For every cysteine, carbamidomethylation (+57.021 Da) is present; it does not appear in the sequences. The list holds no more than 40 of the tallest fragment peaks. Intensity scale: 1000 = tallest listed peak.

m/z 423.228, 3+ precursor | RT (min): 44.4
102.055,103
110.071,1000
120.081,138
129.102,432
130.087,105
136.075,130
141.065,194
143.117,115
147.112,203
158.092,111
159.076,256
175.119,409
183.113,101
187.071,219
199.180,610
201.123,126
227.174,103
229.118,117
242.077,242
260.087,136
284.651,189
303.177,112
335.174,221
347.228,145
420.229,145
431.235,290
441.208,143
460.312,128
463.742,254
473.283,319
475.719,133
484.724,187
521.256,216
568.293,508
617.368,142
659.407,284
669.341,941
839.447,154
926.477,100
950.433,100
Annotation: 175.119: y1, 303.177: y2, 431.235: y3, 568.293: y4, 284.651: y4++, 669.341: y5, 335.174: y5++, 839.447: y7, 420.229: y7++, 926.477: y8, 463.742: y8++, 521.256: y9++, 227.174: b2, 158.092: y1-NH3, 199.180: a2, 201.123: int LD-CO, 229.118: int LD, 242.077: int DSG-H2O, 260.087: int DSG, 110.071: imm. H
Suggested sequence: LLDSGITHQQR (99%)
Modified residues: none | Calculated monoisotopic mass: 1266.6680 Da | Backbone bonds with an ion: 8 of 10 | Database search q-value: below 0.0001 | Precursor neutral mass: 1266.662 Da | Residues the ladder does not order: G5-I6

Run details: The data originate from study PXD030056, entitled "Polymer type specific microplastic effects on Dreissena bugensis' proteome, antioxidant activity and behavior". Taxonomy: Dreissena rostriformis bugensis. The sample: material: digestive gland. Proteins were subjected to digestion with trypsin. Mass spectrometer used: Q Exactive HF-X.